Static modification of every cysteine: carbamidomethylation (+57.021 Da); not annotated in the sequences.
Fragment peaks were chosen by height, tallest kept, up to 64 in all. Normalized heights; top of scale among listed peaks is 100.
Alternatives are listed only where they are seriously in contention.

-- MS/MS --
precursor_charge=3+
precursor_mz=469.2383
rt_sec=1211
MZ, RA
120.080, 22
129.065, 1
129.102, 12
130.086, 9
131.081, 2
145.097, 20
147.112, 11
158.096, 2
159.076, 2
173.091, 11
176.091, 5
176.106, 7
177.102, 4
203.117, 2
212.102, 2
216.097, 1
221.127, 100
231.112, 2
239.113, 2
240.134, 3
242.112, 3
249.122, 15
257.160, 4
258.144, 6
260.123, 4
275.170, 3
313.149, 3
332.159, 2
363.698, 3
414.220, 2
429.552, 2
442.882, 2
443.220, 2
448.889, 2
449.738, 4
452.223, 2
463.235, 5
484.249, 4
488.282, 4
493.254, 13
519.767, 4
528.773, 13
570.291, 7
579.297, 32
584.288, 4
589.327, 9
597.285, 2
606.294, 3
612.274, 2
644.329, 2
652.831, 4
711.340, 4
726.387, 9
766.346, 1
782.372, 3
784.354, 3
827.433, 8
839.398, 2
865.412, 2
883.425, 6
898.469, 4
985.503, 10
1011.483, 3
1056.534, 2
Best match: TFTASATHTNVQK (high)
Modified residues: none
Chemical formula: C60H96N18O21
Theoretical neutral mass: 1404.6997 Da
Precursor error: -4.7 ppm
Bond coverage: 11 of 12
Protein: Uncharacterized protein (NVIE_000970, A0A060HF89)
Protein positions: 140-152
Specificity: one end was not made by the enzyme
Residues whose order the peaks leave open: N10-V11
Ions assigned:
  120.080 immonium F
  129.102 y1-H2O
  130.086 y1-NH3
  131.081 internal AS-CO
  145.097 internal TA-CO
  147.112 y1
  159.076 internal AS
  173.091 internal TA
  216.097 internal TN
  221.127 a2
  231.112 b2-H2O
  239.113 internal TH
  242.112 internal TAS-H2O
  249.122 b2
  257.160 y2-H2O
  258.144 y2-NH3
  260.123 internal TAS
  275.170 y2
  332.159 b3-H2O
  363.698 y6(2+)
  414.220 y7(2+)
  443.220 internal TNVQ
  449.738 y8(2+)
  452.223 internal HTNV
  463.235 precursor-H2O(3+)
  484.249 y9-H2O(2+)
  488.282 y4
  493.254 y9(2+)
  519.767 y10-H2O(2+)
  528.773 y10(2+)
  570.291 y11-H2O(2+)
  579.297 y11(2+)
  589.327 y5
  652.831 y12(2+)
  726.387 y6
  827.433 y7
  898.469 y8
  985.503 y9
  1056.534 y10

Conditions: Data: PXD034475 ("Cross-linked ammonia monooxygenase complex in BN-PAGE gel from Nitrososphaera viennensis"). Taxonomy: Nitrososphaera viennensis EN76. The study investigates the subunit composition and structure of the archaeal ammonia monooxygenase (AMO) complex. This dataset holds the in-gel DSSO cross-linking of the AMO band cut from a blue-native PAGE gel of Nitrososphaera viennensis membrane extracts, one sample measured with and without FAIMS at several compensation voltages. The digesting enzyme was trypsin. The spectra come from Q Exactive HF, and fragmentation was by HCD.